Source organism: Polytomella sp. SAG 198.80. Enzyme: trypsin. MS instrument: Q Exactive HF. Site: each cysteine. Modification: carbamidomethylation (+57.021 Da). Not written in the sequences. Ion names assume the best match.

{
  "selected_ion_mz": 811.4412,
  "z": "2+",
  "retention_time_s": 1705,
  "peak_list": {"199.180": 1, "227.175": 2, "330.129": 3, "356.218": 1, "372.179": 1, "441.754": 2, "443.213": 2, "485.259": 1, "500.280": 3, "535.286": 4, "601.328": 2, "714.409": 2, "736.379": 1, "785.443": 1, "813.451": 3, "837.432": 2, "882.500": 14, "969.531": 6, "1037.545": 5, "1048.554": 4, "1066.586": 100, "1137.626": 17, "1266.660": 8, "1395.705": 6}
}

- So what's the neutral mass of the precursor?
  Using (m/z − 1.00728) × 2, the mass is 1620.868 Da.

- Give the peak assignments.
  * 1066.586 = y(10)
* 1137.626 = y(11)
* 882.500 = y(8)
* 1266.660 = y(12)
* 1395.705 = y(13)
* 969.531 = y(9)
* 330.129 = internal EEA
* 500.280 = y(4)
* 601.328 = y(5)
* 837.432 = b(8)
* 714.409 = y(6)
* 441.754 = y(8)^2
* 443.213 = internal LEEA
* 227.175 = b(2)
* 199.180 = a(2)
* 356.218 = b(3)
* 785.443 = y(7)
* 485.259 = b(4)

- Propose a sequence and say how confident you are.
  LLEEAPSPALTPEVR (prob. 0.99)